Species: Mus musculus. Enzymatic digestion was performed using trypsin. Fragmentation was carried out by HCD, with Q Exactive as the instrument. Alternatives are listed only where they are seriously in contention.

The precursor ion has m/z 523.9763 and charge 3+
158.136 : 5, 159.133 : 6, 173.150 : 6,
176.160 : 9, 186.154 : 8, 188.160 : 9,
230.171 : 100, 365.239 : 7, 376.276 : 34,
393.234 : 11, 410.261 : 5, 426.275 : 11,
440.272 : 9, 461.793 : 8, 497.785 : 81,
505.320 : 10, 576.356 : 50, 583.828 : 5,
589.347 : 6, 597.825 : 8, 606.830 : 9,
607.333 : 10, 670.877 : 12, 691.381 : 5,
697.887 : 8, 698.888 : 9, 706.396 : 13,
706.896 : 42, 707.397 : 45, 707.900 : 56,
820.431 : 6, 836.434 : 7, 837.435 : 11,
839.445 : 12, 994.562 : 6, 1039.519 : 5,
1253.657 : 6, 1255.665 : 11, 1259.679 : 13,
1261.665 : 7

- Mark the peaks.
  y1 +K[TMT6plex] (376.276), y2 +E (505.320), y3 +A (576.356), y4 +D (691.381), y5 +E (820.431), y6++ +K[TMT6plex] (589.347), b1 +[TMT6plex]-Y (393.234), b3++ +K[TMT6plex]E (440.272), b4 +D (994.562), b4++ (497.785), b6++ +AE (597.825), a1 (365.239), cleaved tag (230.171)

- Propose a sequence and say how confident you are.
  [TMT6plex]-YK[TMT6plex]EDAEK[TMT6plex] (prob. 0.99)

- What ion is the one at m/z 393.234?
  Ion b1 is the peak at m/z 393.234: the first residue (Y), charge 1+.

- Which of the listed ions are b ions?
  b1, b3, b4 and b6.

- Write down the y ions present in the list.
  y1, y2, y3, y4, y5 and y6.